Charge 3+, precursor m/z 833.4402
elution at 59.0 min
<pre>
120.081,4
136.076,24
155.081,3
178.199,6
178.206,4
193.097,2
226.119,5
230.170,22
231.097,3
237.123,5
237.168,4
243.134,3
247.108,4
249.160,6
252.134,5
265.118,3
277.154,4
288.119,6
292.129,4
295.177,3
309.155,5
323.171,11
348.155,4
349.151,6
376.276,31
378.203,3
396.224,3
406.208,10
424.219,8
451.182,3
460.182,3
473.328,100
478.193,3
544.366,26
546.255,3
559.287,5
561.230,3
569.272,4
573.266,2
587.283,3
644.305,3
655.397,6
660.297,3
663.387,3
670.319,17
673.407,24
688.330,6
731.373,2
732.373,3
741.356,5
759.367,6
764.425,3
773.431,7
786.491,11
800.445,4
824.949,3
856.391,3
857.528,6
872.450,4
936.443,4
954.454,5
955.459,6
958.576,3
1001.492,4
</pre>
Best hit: LYTEGYQVPPGATYTAIEAPK[TMT6plex]
Estimated confidence: confident, 99%
Other candidates: nothing close
Elemental formula: C113[13C]4H177N24[15N]O35 | Calculated monoisotopic mass: 2497.2943 Da | Intensity explained: 73% | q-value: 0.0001 | Protein match: NADH dehydrogenase [ubiquinone] iron-sulfur protein 2, mitochondrial (Ndufs2, Q91WD5) | Measured neutral mass: 2497.299 Da | Order taken from the database: L1-Y2, E4-V8, P9-Y14
Annotation:
376.276  y1+
473.328  y2+
237.168  y2++
544.366  y3+
673.407  y4+
786.491  y5+
857.528  y6+
958.576  y7+
277.154  b2+
378.203  b3+
954.454  b8+
655.397  y4-H2O+
546.255  b5-H2O+
936.443  b8-H2O+
249.160  a2+
155.081  internal PG
226.119  internal PGA
231.097  internal TE
237.123  internal YT-CO
243.134  internal IE
247.108  internal YT-H2O
252.134  internal PPG
265.118  internal YT
288.119  internal TEG
292.129  internal YQ
323.171  internal PPGA
349.151  internal GYQ
424.219  internal PPGAT
451.182  internal YTEG
478.193  internal EGYQ
587.283  internal PPGATY
136.076  imm Y
230.170  tag ion
955.459  b8+ isotope

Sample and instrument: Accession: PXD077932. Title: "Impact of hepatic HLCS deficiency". Material from Mus musculus was analysed. Conditions of this sample: run type: fraction series; material: liver; genotype: Hlcs floxed; time: 24 h fasted; tmt mix: eGFP-injected control and iCre-injected Hlcs liver knockout; fraction: 16. Digestion of the proteins employed trypsin. Acquisition: HCD on Orbitrap Fusion Lumos.